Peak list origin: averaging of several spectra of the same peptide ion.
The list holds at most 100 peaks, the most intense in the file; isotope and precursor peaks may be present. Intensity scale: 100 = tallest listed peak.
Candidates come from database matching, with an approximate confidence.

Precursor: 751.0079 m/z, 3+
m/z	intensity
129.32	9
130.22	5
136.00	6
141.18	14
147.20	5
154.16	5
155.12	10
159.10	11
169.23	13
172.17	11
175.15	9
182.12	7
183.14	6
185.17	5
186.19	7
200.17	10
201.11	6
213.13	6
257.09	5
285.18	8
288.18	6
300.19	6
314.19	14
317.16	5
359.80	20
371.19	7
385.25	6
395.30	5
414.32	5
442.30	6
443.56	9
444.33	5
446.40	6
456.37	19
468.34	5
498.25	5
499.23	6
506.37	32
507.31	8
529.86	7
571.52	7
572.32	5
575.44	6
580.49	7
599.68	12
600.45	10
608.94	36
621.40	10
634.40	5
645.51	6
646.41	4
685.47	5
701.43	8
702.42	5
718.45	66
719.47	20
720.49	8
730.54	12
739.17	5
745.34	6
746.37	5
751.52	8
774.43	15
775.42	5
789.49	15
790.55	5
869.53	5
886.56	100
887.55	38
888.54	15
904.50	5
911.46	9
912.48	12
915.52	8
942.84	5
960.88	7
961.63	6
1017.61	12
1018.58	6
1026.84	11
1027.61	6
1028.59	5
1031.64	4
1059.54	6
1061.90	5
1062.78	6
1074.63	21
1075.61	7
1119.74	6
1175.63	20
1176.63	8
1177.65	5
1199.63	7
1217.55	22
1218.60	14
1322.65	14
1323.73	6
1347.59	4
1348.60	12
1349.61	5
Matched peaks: 175.15 -> y1 +R | 506.37 -> y4 +SLM | 621.40 -> y5 +D | 718.45 -> y6 +P | 359.80 -> y6++ | 789.49 -> y7 +A | 395.30 -> y7++ | 886.56 -> y8 +P | 1017.61 -> y9 +M | 1074.63 -> y10 +G | 1175.63 -> y11 +T | 1322.65 -> y12 +F | 730.54 -> y13++ +H | 1026.84 -> y18++ | 200.17 -> b2 +QA | 701.43 -> y6-NH3 | 869.53 -> y8-NH3 | 314.19 -> b3-NH3 | 371.19 -> b4-NH3 | 498.25 -> b5-H2O | 499.23 -> b5-NH3 | 774.43 -> b7-H2O | 911.46 -> b8-H2O | 912.48 -> b8-NH3 | 1059.54 -> b9-NH3 | 1217.55 -> b11-NH3 | 608.94 -> b11-H2O++ | 1348.60 -> b12-NH3 | 172.17 -> a2 | 507.31 -> y4 isotope | 719.47 -> y6 isotope | 790.55 -> y7 isotope | 887.55 -> y8 isotope | 1018.58 -> y9 isotope | 1075.61 -> y10 isotope | 1176.63 -> y11 isotope | 1218.60 -> b11-NH3 isotope | 1323.73 -> y12 isotope | 1349.61 -> b12-NH3 isotope
Peptide call: QAMGQFEHFTGMPAPDSLMR
Confidence: 0.99
Alternative assignments: n/a
Chemical formula: C97H147N27O29S3; Monoisotopic mass: 2250.0020 Da; Intensity explained: 61%; Bond coverage: 12 of 19; Order not fixed by the main ion series: Q1-A2, M3-E7, S17-M19

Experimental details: Biological source: Zea mays. MS2 fragmentation method: HCD. Fragment masses are of low resolution, good to about 0.5 m/z.